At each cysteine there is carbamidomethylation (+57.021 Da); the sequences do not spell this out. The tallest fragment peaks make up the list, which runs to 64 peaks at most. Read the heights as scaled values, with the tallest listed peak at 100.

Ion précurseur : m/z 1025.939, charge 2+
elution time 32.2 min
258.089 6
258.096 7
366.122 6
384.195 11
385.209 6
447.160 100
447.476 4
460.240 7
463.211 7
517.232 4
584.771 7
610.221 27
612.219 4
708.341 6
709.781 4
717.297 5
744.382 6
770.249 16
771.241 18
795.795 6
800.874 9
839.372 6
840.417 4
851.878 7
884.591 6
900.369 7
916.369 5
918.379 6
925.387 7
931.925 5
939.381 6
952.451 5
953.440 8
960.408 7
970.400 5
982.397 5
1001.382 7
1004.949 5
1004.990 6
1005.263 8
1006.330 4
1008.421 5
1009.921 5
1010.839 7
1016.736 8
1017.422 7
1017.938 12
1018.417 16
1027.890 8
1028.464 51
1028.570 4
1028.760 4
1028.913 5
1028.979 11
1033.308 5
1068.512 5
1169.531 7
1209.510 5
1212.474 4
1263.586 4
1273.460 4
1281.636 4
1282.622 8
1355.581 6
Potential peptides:
  QNVHFVNNNTICYPCGN - 0.70
Neutral mass: 2049.863 Da
Assigned peaks: {"y4": 447.160, "b10++": 584.771, "y5": 610.221, "b6-NH3": 708.341, "y6": 770.249, "b8": 953.440, "parent-NH3++": 1017.422, "y10": 1212.474, "b11": 1281.636}

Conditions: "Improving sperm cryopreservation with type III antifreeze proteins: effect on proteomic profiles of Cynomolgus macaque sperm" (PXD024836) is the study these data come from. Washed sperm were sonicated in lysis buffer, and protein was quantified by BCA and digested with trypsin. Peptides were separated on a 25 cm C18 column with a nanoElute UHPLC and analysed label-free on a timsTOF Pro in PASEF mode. Sample details: organism: Macaca fascicularis; material: sperm. Proteins were cut into peptides with trypsin. Instrument of acquisition: timsTOF Pro.